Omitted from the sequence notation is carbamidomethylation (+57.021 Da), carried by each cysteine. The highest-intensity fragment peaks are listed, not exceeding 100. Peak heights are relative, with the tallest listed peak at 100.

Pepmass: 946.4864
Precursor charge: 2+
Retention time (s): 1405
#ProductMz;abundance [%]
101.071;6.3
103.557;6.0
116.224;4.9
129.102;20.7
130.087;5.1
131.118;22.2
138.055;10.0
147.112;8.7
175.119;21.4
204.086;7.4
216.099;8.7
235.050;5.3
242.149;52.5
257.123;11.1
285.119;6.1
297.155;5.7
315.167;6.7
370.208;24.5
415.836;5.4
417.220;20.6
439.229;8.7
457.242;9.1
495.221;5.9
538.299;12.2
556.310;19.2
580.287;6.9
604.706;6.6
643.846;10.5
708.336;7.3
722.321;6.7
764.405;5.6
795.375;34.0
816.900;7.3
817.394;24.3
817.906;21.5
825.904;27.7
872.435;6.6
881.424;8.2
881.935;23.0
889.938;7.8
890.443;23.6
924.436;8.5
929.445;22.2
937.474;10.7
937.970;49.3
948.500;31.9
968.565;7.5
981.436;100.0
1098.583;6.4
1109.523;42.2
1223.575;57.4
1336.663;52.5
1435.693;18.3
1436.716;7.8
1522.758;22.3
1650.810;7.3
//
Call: IQQSVLNKGESQYNQR - confident, 99%
Mods: none
Elemental formula: C79H130N26O28
Error: +1.8 ppm
Intensity explained: 69%
Species: Homo sapiens
Interpreted peaks: y8 at 981.44 | y10 at 1223.58 | b2 at 242.15 | y11 at 1336.66 | parent-NH3++ at 937.97 | y9 at 1109.52 | y6 at 795.38 | y14++ at 825.90 | b3 at 370.21 | y14-NH3++ at 817.39 | y13 at 1522.76 | y1 at 175.12 | y3 at 417.22 | b5 at 556.31 | b5-H2O at 538.30 | int QQ at 257.12 | parent-H2O++ at 937.47 | b4 at 457.24 | b4-H2O at 439.23 | int QS at 216.10 | y15-NH3++ at 881.42 | y15++ at 889.94 | b9 at 968.57 | y14-H2O++ at 816.90 | y5 at 708.34 | y14 at 1650.81 | y4 at 580.29 | int QSV at 315.17 | imm(Q) at 101.07 | int QSV-H2O at 297.16

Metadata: The origin of the sample is Homo sapiens. Cleaved with trypsin. Acquired with HCD fragmentation.